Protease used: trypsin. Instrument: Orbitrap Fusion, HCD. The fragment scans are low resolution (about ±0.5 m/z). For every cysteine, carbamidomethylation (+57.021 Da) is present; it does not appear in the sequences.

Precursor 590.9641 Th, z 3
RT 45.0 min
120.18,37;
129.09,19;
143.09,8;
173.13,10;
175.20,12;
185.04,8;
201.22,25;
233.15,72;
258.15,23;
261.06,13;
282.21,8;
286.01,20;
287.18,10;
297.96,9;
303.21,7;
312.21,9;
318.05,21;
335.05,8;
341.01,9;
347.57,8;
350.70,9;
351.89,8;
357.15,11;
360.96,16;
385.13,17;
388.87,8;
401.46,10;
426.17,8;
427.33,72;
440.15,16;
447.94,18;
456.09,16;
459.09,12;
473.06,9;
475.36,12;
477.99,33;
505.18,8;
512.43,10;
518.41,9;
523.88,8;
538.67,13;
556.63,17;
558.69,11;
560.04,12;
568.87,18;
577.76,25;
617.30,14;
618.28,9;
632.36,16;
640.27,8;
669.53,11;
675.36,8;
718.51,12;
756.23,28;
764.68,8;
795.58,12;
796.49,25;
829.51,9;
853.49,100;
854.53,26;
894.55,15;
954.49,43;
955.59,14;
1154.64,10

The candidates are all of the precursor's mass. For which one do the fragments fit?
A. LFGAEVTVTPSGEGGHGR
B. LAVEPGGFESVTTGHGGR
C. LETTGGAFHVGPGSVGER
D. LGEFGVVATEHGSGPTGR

A. Matching b and y ions: 19 for A, 4 for B, 5 for C and 4 for D.

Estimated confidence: confident, 99%
Assigned peaks: 175.20 = y1, 185.04 = y3^2+, 426.17 = y4, 335.05 = y7^2+, 756.23 = y8, 853.49 = y9, 427.33 = y9^2+, 954.49 = y10, 477.99 = y10^2+, 1154.64 = y12, 577.76 = y12^2+, 829.51 = y17^2+, 261.06 = b2, 318.05 = b3, 617.30 = b6, 233.15 = a2, 518.41 = b5 or y11-18^2+, 718.51 = b7 or y15-18^2+, 120.18 = Imm-F, 854.53 = y9 iso1, 955.59 = y10 iso1